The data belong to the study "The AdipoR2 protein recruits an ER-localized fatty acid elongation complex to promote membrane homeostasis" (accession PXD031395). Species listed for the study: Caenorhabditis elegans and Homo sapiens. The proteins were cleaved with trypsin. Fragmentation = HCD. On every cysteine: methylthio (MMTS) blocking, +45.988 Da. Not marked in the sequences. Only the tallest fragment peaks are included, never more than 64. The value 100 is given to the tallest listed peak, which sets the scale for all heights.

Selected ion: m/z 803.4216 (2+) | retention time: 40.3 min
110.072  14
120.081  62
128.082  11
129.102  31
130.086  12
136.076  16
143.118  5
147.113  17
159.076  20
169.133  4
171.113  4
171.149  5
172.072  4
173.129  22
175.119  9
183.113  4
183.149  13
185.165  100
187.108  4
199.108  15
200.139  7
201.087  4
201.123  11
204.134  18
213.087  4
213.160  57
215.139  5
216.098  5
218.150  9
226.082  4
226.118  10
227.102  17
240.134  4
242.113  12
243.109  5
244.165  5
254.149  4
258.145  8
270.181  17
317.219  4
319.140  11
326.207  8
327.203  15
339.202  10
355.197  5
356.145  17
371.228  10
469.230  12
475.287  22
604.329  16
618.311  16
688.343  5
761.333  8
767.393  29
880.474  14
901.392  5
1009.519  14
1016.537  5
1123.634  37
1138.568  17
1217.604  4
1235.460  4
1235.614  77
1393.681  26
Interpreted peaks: 129.102 = y1-H2O; 130.086 = y1-NH3; 136.076 = imm Y; 143.118 = int. LG-CO; 147.113 = y1; 159.076 = int. GT; 171.113 = int. LG; 185.165 = a2; 187.108 = y2-NH3; 199.108 = int. TP; 204.134 = y2; 213.160 = b2; 215.139 = int. TL; 227.102 = int. PE; 240.134 = int. VGT-H2O; 258.145 = int. VGT; 270.181 = b3; 317.219 = y3; 355.197 = int. VGTP; 356.145 = int. PEE; 371.228 = b4; 469.230 = int. PEEL; 475.287 = y5; 604.329 = y6; 618.311 = y11 2+; 688.343 = y13-H2O 2+; 761.333 = int. PEELYE; 767.393 = y7; 880.474 = y8; 1009.519 = y9; 1138.568 = y10; 1217.604 = y11-H2O; 1235.614 = y11; 1393.681 = y13
Match: LVGTPEELYEGTLGK (99%)
Modified residues: none
Chemical formula: C72H116N16O25
Monoisotopic mass: 1604.8298 Da
Share of listed intensity explained: 67%
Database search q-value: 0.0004
Precursor neutral mass: 1604.829 Da
Peptide ends: one end was not made by the enzyme